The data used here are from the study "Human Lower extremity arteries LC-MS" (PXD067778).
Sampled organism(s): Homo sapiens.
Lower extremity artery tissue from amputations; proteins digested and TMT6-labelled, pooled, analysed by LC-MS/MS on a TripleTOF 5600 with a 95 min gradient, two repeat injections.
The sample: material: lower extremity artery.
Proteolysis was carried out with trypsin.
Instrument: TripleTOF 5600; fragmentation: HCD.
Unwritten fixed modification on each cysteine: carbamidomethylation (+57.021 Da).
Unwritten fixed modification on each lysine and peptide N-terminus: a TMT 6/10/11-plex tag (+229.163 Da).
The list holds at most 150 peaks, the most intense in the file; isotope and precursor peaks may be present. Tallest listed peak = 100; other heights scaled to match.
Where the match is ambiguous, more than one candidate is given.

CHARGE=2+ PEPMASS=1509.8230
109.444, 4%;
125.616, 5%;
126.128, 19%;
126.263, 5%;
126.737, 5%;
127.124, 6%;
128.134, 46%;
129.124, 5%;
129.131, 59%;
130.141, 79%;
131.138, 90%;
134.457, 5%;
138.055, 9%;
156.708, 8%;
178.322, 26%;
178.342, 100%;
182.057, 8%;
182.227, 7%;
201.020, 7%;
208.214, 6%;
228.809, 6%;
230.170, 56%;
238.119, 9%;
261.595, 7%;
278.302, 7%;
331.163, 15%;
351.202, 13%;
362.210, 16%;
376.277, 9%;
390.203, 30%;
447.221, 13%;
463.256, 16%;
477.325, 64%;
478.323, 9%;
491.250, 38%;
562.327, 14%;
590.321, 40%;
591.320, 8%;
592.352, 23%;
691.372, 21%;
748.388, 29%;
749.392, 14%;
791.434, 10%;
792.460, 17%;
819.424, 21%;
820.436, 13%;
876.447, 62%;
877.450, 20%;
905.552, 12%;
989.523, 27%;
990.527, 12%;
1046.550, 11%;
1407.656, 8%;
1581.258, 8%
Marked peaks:
* 376.28 = y1+ +K
* 477.33 = y2+ +T
* 592.35 = y3+ +D
* 905.55 = y6+ +ITV
* 390.20 = b1+ +C
* 491.25 = b2+ +T
* 590.32 = b3+ +V
* 691.37 = b4+ +T
* 748.39 = b5+ +G
* 819.42 = b6+ +A
* 876.45 = b7+ +G
* 989.52 = b8+ +I
* 1046.55 = b9+ +G
* 362.21 = a1+
* 463.26 = a2+
* 562.33 = a3+
* 791.43 = a6+
* 230.17 = tag ion
* 126.13 = reporter
* 127.12 = reporter
* 128.13 = reporter
* 129.13 = reporter
* 130.14 = reporter
* 131.14 = reporter
* 591.32 = b3+ isotope
* 749.39 = b5+ isotope
* 877.45 = b7+ isotope
* 990.53 = b8+ isotope
Proposed sequence: CTVTGAGIGPTIQIGEETVITVDTK 99%
Modified residues: only the fixed ones; Calculated mass: 3017.6360 Da; Error: -1.5 ppm; Intensity explained: 72%; Cleavages seen: 13 of 24; From protein: Isoform 2 of Filamin-A (FLNA, P21333-2); Observed mass: 3017.631 Da